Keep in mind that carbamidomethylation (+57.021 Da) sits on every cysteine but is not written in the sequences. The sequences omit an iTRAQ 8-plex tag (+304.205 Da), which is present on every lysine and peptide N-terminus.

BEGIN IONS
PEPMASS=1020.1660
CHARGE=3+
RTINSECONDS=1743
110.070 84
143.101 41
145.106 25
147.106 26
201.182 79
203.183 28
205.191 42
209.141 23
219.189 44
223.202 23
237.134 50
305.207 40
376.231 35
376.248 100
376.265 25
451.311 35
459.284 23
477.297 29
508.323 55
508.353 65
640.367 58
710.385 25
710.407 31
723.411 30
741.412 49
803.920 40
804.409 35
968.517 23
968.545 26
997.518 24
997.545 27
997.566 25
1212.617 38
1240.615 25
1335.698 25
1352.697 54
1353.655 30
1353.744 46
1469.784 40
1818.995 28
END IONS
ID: ATYTLNEDGTVHVLNETWSDGK [99%]
Modified residues: only the fixed ones; Chemical formula: C120[13C]14H208N34[15N]2O45; Precursor mass error: -24.3 ppm; Share of listed intensity explained: 56%; Source protein: Lipocalin/cytosolic fatty-acid binding domain-containing protein (Ahy_A01g001344, A0A445EMX2); Protein positions: 41-62; Measured neutral mass: 3057.476 Da; Order not shown by the fragments: L5-N6, E7-D8, G9-H12, V13-L14, N15-E16, T17-W18, S19-D20
Peak assignments:
110.070  imm. H
209.141  internal VH-CO
237.134  internal VH
376.248  b1
451.311  y1
459.284  b2-H2O
477.297  b2
508.353  y2
640.367  b3
710.407  y4
723.411  b4-H2O
741.412  b4
803.920  b12^2
968.545  b6
997.518  y6
1212.617  b8
1240.615  y8
1335.698  y9-H2O
1352.697  b10-H2O
1353.655  b10-NH3
1818.995  b14

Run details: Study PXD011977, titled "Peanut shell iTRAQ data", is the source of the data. Organism: Arachis hypogaea. Sample details: run type: fraction series; material: shell; extract: high-pH reversed-phase peptide fraction; itraq channels: mixed treatment conditions. The protein sample was treated with trypsin for digestion. Spectra from TripleTOF 5600.